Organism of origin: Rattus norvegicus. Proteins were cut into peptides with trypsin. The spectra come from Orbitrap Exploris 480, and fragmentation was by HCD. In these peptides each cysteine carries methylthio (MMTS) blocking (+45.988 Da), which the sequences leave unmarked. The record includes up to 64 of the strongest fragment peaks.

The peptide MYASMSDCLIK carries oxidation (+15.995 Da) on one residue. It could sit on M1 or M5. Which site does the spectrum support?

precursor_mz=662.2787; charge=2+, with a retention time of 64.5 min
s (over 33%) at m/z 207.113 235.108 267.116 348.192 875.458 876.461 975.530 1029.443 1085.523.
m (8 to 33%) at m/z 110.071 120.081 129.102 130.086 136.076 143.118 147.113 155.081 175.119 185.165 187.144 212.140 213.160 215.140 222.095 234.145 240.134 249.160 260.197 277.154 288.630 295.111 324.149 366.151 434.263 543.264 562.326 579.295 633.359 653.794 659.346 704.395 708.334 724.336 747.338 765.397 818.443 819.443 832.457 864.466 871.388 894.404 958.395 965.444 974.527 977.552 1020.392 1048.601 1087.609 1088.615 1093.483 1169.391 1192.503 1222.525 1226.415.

The peptide is MYASM[Oxidation]SDCLIK, with the modification on M5. ion(s): b2 at 295.111, y8 at 958.395 and y9 at 1029.443 | fits: M5 | does not fit: M1.

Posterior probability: 99%
Explained peaks: 267.12 [a2]; 1029.44 [y9]; 136.08 [immonium Y]; 147.11 [y1]; 295.11 [b2]; 958.40 [y8]; 965.44 [y9-CH4SO]; 129.10 [y1-H2O]; 894.40 [y8-CH4SO]; 260.20 [y2]; 724.34 [y6]; 130.09 [y1-NH3]; 1192.50 [y10]; 366.15 [b3]
Probable second peptide in the scan: SFLVGNAAQSLSK, charge 2, m/z 661.36; its peaks: 234.15 [y2]; 235.11 [b2]; 348.19 [b3]; 434.26 [y4]; 633.36 [y6]; 704.40 [y7]; 875.46 [y9]; 974.53 [y10]; 1087.61 [y11]